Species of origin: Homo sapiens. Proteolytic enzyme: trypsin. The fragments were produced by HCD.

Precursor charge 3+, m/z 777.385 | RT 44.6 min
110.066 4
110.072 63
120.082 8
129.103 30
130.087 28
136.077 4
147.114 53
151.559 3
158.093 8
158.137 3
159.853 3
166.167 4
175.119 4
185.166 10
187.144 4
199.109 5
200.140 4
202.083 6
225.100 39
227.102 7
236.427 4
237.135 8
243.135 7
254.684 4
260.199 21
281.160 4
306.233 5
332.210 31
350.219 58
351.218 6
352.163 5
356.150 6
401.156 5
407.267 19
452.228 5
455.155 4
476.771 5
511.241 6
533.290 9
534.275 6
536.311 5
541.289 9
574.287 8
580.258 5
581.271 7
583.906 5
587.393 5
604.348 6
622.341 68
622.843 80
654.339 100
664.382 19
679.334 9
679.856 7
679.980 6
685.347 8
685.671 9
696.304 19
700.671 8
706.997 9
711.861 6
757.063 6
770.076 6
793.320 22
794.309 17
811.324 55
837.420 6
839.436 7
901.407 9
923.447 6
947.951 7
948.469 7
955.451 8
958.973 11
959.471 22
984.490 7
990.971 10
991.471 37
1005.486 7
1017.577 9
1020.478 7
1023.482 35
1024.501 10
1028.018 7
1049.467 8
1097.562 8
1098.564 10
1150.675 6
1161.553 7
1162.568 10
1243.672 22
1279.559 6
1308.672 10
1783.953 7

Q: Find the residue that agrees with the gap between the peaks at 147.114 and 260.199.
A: That is a gap of 113.085, so it matches leucine or isoleucine (L/I) (residue mass 113.084).

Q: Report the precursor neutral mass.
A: 2329.133 Da, where the mass equals 3 times (m/z − 1.00728).

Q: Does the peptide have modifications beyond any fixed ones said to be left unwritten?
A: Reportable modification: yes; oxidation on M15.

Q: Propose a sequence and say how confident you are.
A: LVHSNLEDDPEEIRM[Oxidation]EFIK (high)

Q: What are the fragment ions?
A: {"110.072": "immonium H", "120.082": "immonium F", "129.103": "y1-H2O", "130.087": "y1-NH3", "147.114": "y1", "185.166": "a2", "260.199": "y2", "332.210": "b3-H2O", "350.219": "b3", "356.150": "int PEE", "407.267": "y3", "452.228": "int HSNL", "476.771": "y7(2+)", "533.290": "b5-H2O", "534.275": "b5-NH3", "536.311": "y4", "541.289": "y8(2+)", "580.258": "int RM[Oxidation]EF", "622.341": "y10-CH4SO(2+)", "622.843": "y10-CH4SO(2+) M+1", "654.339": "y10(2+)", "664.382": "b6", "679.856": "y11-CH4SO(2+)", "711.861": "y11(2+)", "839.436": "y6", "958.973": "y16-CH4SO(2+)", "959.471": "y16-CH4SO(2+) M+1", "990.971": "y16(2+)", "1017.577": "y8-CH4SO", "1023.482": "b9", "1243.672": "y10-CH4SO"}

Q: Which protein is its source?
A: Intraflagellar transport protein 22 homolog (IFT22, Q9H7X7), residues 145 to 163.

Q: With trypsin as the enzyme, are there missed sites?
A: No cut occurred after R14, so the count is 1.

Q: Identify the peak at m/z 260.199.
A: m/z 260.199 represents y2, namely the last 2 residues (IK), charge 1+.